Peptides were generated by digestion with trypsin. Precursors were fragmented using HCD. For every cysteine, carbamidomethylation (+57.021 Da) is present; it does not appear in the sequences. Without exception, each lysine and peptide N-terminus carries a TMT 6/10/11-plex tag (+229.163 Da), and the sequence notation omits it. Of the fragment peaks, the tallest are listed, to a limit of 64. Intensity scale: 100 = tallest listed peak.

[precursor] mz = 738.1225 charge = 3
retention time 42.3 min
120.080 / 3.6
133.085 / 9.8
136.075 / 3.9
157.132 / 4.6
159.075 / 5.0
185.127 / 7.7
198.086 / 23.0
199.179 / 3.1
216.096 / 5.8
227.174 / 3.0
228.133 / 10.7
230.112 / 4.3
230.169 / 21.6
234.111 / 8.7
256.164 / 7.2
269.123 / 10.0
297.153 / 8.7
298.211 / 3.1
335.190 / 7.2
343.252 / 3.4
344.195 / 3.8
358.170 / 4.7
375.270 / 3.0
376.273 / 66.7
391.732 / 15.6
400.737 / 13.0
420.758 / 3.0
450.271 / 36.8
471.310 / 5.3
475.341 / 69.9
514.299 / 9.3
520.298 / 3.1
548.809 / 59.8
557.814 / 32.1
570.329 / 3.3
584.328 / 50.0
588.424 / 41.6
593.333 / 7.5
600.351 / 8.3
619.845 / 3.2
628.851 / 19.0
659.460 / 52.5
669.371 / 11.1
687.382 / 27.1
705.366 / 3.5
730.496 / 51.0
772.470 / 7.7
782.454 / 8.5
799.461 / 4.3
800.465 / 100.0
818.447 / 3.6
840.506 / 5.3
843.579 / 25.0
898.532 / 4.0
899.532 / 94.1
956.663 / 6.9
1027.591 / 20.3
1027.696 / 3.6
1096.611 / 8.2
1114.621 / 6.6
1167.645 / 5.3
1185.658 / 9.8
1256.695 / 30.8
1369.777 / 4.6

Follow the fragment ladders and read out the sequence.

Precursor m/z 738.1225 at 3+ works out to 2211.346 Da neutral mass.

The y ions, taken from the C-terminus, build up from water plus a proton (19.018):
y1 376.273: +357.255 = K(+229.16)
y2 475.341: +99.068 = V
y3 588.424: +113.083 = L/I
y4 659.460: +71.036 = A
y5 730.496: +71.036 = A
y6 843.579: +113.083 = L/I
y7 956.663: +113.084 = L/I
y8 1027.696: +71.033 = A
MH+ exceeds the last y ion by 1184.66, corresponding to an open gap

Start at 1.007 (a proton) and follow the b series from the N-terminus:
b1 343.252: +342.245 = L/I with the terminal +229.16
b2 471.310: +128.058 = Q
b3 600.351: +129.041 = E
b4 687.382: +87.031 = S
b5 800.465: +113.083 = L/I
b6 899.532: +99.067 = V
b7 1027.591: +128.059 = Q
b8 1114.621: +87.030 = S
b9 1185.658: +71.037 = A
b10 1256.695: +71.037 = A
b11 1369.777: +113.082 = L/I

The peptide in the match is LQESLVQSAAIIAALVK, at 2211.361 Da by calculation. Telling L from I takes more than these masses.

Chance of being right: 99%
Annotation: {"int(AI-CO)": 157.132, "int(SA)": 159.075, "int(AI)": 185.127, "int(QS-H2O)": 198.086, "int(II-CO)": 199.179, "int(QS)": 216.096, "int(II)": 227.174, "int(VQ)": 228.133, "int(SAA)": 230.112, "tag ion": 230.169, "int(AAI)": 256.164, "int(AII)": 298.211, "b1+": 343.252, "int(QSAA)": 358.170, "y1+": 376.273, "b2+": 471.310, "y2+": 475.341, "y3+": 588.424, "b3+": 600.351, "y4+": 659.460, "b4-H2O+": 669.371, "b4+": 687.382, "y5+": 730.496, "a5+": 772.470, "b5-H2O+": 782.454, "b5+": 800.465, "y6+": 843.579, "b6+": 899.532, "y7+": 956.663, "b7+": 1027.591, "y8+": 1027.696, "b8-H2O+": 1096.611, "b8+": 1114.621, "b9-H2O+": 1167.645, "b9+": 1185.658, "b10+": 1256.695, "b11+": 1369.777}